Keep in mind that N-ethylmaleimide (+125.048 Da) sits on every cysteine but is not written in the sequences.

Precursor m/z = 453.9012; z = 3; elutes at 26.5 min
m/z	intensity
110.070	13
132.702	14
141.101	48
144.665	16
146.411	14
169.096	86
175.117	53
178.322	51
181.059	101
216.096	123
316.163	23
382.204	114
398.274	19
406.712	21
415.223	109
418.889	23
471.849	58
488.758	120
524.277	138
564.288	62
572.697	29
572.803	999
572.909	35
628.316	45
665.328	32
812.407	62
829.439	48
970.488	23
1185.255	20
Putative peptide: SQPAFPTYHRR
ID confidence: 99%
Error: -1.9 ppm | Intensity explained: 81% | Backbone bonds with an ion: 5 of 10 | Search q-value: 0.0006 | Neutral mass: 1358.682 Da
Fragment ions:
110.070  immonium H
141.101  internal PA-CO
169.096  internal PA
175.117  y1
216.096  b2
316.163  internal PAF
382.204  y9^3
406.712  y6-NH3^2
415.223  y6^2
488.758  y7^2
524.277  y8^2
564.288  y9-NH3^2
572.803  y9^2
812.407  y6-NH3
829.439  y6

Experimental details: Organisms in this study: Yarrowia lipolytica and Rhodotorula toruloides. Recorded for this sample: strain: IFO0880; material: cells; method: label-free data-dependent acquisition, Orbitrap Fusion Lumos. The protein sample was treated with trypsin for digestion. Fragmentation used: HCD.